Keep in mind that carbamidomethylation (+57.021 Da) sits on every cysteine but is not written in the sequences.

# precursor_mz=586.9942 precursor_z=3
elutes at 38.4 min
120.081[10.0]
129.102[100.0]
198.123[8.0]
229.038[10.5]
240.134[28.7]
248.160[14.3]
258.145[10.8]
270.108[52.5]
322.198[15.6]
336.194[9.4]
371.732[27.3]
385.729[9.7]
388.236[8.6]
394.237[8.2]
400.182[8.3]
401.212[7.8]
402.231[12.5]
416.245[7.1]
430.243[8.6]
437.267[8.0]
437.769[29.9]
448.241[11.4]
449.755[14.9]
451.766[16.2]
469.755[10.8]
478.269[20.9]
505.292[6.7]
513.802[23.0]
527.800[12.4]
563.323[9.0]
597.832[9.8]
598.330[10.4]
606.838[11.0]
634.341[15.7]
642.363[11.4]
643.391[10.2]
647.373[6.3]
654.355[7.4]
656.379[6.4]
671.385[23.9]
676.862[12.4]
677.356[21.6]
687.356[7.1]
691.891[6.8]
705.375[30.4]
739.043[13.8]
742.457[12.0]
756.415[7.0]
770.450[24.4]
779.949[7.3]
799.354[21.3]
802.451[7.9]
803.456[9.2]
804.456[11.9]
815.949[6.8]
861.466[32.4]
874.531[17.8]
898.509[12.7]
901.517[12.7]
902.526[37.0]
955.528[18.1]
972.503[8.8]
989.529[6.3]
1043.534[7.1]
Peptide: KTREGVVQGVASVAEKT, almost certain
Modified residues: none | Formula: C74H131N23O26 | Precursor mass error: -1.6 ppm | Intensity explained: 44% | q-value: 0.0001 | Protein's organism: Homo sapiens | Measured neutral mass: 1757.961 Da | Order taken from the database: T2-R3, E4-V6, K16-T17
Ions assigned: 240.13 = internal VAS-H2O; 248.16 = y2; 258.15 = internal VAS; 336.19 = b6++; 385.73 = b7++; 448.24 = y4; 449.76 = b8++; 469.76 = b9-NH3++; 478.27 = b9++; 527.80 = b10++; 563.32 = b11++; 597.83 = b12-H2O++; 598.33 = b12-NH3++; 606.84 = b12++; 634.34 = y6; 643.39 = a6; 647.37 = b13-H2O++; 654.36 = b6-NH3; 656.38 = b13++; 671.39 = b6; 687.36 = y14++; 691.89 = b14++; 705.38 = y7; 742.46 = a7; 756.42 = b15++; 770.45 = b7; 804.46 = y8; 815.95 = y16++; 861.47 = y9; 898.51 = b8; 955.53 = b9; 972.50 = y10-NH3; 989.53 = y10

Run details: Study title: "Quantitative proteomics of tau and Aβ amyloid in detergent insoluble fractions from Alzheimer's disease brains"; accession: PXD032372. Sampled organism(s): Homo sapiens. The sample: material: frontal cortex; clinical group: Alzheimer's disease. Proteins were subjected to digestion with Lys-N. Spectra were acquired by HCD fragmentation; the instrument was Orbitrap Eclipse.